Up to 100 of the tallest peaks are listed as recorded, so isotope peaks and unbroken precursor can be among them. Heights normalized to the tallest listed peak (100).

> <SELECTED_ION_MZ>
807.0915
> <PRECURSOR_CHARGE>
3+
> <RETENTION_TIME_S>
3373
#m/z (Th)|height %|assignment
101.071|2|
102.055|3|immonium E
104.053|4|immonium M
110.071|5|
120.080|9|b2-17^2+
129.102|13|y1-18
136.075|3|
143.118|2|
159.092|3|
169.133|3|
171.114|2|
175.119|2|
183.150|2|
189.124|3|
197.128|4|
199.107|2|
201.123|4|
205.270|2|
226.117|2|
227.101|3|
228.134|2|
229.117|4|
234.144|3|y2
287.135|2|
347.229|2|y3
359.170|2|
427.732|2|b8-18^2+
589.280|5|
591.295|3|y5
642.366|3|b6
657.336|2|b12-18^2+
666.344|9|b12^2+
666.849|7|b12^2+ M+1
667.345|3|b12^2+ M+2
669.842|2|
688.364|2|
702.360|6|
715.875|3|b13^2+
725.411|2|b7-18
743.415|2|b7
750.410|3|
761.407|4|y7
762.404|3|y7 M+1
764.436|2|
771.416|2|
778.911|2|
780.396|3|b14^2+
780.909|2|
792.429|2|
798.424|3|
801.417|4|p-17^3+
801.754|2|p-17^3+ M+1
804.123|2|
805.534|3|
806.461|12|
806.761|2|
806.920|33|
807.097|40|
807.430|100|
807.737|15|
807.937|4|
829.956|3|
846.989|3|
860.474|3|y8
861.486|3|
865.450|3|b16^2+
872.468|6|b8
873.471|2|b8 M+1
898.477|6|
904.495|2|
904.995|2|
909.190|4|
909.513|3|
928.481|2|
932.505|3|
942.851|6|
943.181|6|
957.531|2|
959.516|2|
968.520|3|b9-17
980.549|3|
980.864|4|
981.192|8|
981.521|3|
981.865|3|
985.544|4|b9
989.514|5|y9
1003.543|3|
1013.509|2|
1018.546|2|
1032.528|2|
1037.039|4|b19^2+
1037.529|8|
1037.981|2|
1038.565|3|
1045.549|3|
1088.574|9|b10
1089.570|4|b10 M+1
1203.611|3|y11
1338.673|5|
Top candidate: RVAAMLTELCKDVEVAVEDISK (99%)
Modifications: none
Formula: C103H179N27O35S2
Theoretical neutral mass: 2418.2498 Da
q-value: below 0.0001
Protein: Transcriptional regulator, MarR family with acetyltransferase activity (Amuc_0834, B2UQD2)
Protein positions: 106-127
Precursor neutral mass: 2418.253 Da

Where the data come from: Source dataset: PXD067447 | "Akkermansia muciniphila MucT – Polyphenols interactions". The biological source of the sample is Akkermansia muciniphila ATCC BAA-835. Conditions of this sample: strain: MucT (ATCC BAA-835); material: cells; medium: basal medium; treatment: vehicle control; time: 12 h. Proteolytic enzyme: trypsin. Spectra were acquired by HCD fragmentation; the instrument was Orbitrap Exploris 480.